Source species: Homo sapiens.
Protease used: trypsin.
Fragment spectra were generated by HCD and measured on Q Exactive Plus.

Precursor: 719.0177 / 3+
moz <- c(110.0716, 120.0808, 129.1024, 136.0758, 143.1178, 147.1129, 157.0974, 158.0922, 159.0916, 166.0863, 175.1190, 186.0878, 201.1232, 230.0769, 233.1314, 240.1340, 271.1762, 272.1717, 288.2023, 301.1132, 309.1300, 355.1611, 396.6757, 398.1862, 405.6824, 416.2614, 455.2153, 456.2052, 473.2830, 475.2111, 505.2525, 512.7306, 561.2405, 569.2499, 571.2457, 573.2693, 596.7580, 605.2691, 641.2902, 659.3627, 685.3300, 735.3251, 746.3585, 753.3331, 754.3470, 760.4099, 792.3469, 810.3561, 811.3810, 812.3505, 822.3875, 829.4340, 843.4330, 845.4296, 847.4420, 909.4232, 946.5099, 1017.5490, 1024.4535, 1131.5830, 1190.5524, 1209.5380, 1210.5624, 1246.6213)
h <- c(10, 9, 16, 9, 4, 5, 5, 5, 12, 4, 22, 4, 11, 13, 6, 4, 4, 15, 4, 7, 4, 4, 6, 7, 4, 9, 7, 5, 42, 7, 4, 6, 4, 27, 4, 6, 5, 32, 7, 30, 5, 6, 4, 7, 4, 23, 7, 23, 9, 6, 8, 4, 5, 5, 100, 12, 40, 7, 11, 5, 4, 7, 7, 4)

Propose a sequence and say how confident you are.
M(ox)IHGNPSGVDNAVSTWGGALR - 0.99

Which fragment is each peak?
* 175.1190 = y1+
* 288.2023 = y2+
* 416.2614 = y4+
* 473.2830 = y5+
* 659.3627 = y6+
* 760.4099 = y7+
* 847.4420 = y8+
* 946.5099 = y9+
* 1017.5490 = y10+
* 1131.5830 = y11+
* 1246.6213 = y12+
* 398.1862 = b3+
* 569.2499 = b5+
* 753.3331 = b7+
* 810.3561 = b8+
* 405.6824 = b8++
* 909.4232 = b9+
* 1024.4535 = b10+
* 512.7306 = b10++
* 1209.5380 = b12+
* 605.2691 = b12++
* 158.0922 = y1-NH3+
* 271.1762 = y2-NH3+
* 829.4340 = y8-H2O+
* 505.2525 = b5-CH4SO+
* 735.3251 = b7-H2O+
* 746.3585 = b8-CH4SO+
* 792.3469 = b8-H2O+
* 396.6757 = b8-H2O++
* 845.4296 = b9-CH4SO+
* 561.2405 = b11-NH3++
* 596.7580 = b12-NH3++
* 233.1314 = a2+
* 129.1024 = int GV-CO
* 157.0974 = int GV
* 186.0878 = int NA
* 230.0769 = int DN
* 301.1132 = int DNA
* 309.1300 = int HGN
* 456.2052 = int PSGVD
* 110.0716 = imm H
* 159.0916 = imm W

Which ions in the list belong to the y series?
y1, y2, y4, y5, y6, y7, y8, y9, y10, y11 and y12.

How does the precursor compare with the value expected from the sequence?
The m/z should be 719.0165 in theory, so the error is +1.7 ppm.

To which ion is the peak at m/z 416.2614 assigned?
m/z 416.2614 is assigned as y4+, that is, the last 4 residues (GALR), charge 1+.